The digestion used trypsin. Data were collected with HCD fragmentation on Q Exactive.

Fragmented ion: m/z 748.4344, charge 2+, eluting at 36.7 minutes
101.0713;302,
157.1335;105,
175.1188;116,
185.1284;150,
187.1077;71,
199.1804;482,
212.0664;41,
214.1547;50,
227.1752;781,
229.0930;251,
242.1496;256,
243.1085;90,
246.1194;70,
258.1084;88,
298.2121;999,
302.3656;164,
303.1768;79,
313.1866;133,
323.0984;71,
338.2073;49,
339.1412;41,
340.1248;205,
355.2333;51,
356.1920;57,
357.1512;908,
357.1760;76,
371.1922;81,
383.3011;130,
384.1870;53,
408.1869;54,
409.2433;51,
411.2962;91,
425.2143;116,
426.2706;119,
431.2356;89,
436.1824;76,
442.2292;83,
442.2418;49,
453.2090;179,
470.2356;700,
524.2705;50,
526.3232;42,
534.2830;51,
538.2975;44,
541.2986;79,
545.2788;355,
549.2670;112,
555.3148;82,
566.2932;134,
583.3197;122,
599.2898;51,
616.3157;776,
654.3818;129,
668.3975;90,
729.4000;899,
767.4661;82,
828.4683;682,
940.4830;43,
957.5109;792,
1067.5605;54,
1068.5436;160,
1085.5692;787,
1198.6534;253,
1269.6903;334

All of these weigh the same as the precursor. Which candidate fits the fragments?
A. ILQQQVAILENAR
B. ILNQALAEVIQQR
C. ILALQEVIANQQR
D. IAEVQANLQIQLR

C, peptide ILALQEVIANQQR.

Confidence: 99%
Assignments:
| m/z | ion |
|---|---|
| 101.0713 | immonium Q |
| 157.1335 | int LA-CO |
| 175.1188 | y1 |
| 185.1284 | int LA |
| 199.1804 | a2 |
| 214.1547 | int LQ-CO |
| 227.1752 | b2 |
| 242.1496 | int LQ |
| 243.1085 | int NQ |
| 258.1084 | int QE |
| 298.2121 | b3 |
| 303.1768 | y2 |
| 313.1866 | int ALQ |
| 357.1760 | int QEV |
| 371.1922 | int LQE |
| 383.3011 | a4 |
| 411.2962 | b4 |
| 426.2706 | int LALQ |
| 431.2356 | y3 |
| 442.2292 | int ALQE |
| 534.2830 | y9-H2O++ |
| 545.2788 | y4 |
| 599.2898 | y5-NH3 |
| 616.3157 | y5 |
| 668.3975 | b6 |
| 729.4000 | y6 |
| 767.4661 | b7 |
| 828.4683 | y7 |
| 940.4830 | y8-NH3 |
| 957.5109 | y8 |
| 1067.5605 | y9-H2O |
| 1068.5436 | y9-NH3 |
| 1085.5692 | y9 |
| 1198.6534 | y10 |
| 1269.6903 | y11 |